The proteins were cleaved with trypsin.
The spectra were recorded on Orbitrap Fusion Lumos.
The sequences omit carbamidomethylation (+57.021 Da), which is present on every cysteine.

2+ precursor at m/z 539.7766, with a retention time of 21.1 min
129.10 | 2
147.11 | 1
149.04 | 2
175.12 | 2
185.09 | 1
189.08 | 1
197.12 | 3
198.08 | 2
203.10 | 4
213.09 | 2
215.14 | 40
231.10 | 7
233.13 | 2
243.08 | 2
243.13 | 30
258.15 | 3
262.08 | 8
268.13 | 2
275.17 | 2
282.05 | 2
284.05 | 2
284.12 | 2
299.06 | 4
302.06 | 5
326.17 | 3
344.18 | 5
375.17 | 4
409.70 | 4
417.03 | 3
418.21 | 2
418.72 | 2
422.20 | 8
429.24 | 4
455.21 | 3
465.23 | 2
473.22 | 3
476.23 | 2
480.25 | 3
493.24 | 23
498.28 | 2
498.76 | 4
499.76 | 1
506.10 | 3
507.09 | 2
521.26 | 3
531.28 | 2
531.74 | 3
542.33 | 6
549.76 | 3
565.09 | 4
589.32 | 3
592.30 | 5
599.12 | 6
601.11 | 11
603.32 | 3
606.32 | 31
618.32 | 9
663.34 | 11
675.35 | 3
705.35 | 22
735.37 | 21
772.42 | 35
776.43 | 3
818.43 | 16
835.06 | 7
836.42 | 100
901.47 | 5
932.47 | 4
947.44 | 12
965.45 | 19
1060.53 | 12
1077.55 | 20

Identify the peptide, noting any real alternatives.
LETELAM[Oxidation]QK, probability 99%

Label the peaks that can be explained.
{"147.11": "y1 +K", "275.17": "y2 +Q", "422.20": "y3 +M[Oxidation]", "493.24": "y4 +A", "606.32": "y5 +L", "735.37": "y6 +E", "836.42": "y7 +T", "965.45": "y8 +E", "243.13": "b2 +LE", "344.18": "b3 +T", "473.22": "b4 +E", "129.10": "y1-H2O", "258.15": "y2-NH3", "542.33": "y5-CH4SO", "772.42": "y7-CH4SO", "409.70": "y7-H2O²⁺", "947.44": "y8-H2O", "326.17": "b3-H2O", "455.21": "b4-H2O", "215.14": "a2", "203.10": "int. ET-CO", "213.09": "int. ET-H2O", "231.10": "int. ET"}
Another precursor seems to contribute: M[Oxidation]NLSSIQDR, charge 2, m/z 540.26; its peaks: y1 175.12, b2 262.08, b3 375.17, y5 618.32, y6 705.35, y7 818.43, y8 932.47